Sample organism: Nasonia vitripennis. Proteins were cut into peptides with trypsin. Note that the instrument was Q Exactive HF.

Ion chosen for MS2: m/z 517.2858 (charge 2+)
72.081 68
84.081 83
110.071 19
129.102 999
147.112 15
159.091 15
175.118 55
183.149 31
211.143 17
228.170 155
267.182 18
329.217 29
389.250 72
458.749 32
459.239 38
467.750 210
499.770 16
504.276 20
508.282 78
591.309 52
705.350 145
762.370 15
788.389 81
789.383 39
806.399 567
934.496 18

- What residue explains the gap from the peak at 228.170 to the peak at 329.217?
  The residue mass of threonine (T) is 101.048, which matches the gap of 101.047.

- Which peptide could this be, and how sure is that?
  VKTNSDLTR
Estimated confidence: high
Could also be: none in contention

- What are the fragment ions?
  175.12: y1, 389.25: y3, 504.28: y4, 591.31: y5, 705.35: y6, 806.40: y7, 934.50: y8, 467.75: y8^2+, 228.17: b2, 329.22: b3, 788.39: y7-H2O, 458.75: y8-H2O^2+, 459.24: y8-NH3^2+, 211.14: b2-NH3, 508.28: prec-H2O^2+, 72.08: immonium V, 84.08: immonium K-NH3

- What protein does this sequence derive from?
  NADH-ubiquinone oxidoreductase 75 kDa subunit, mitochondrial (A0A7M7R297), residues 109 to 117 (shared; other genes: 2).

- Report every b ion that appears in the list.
  b2 and b3.

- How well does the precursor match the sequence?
  +0.7 ppm, based on a calculated m/z of 517.2855.

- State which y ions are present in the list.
  y1, y3, y4, y5, y6, y7 and y8.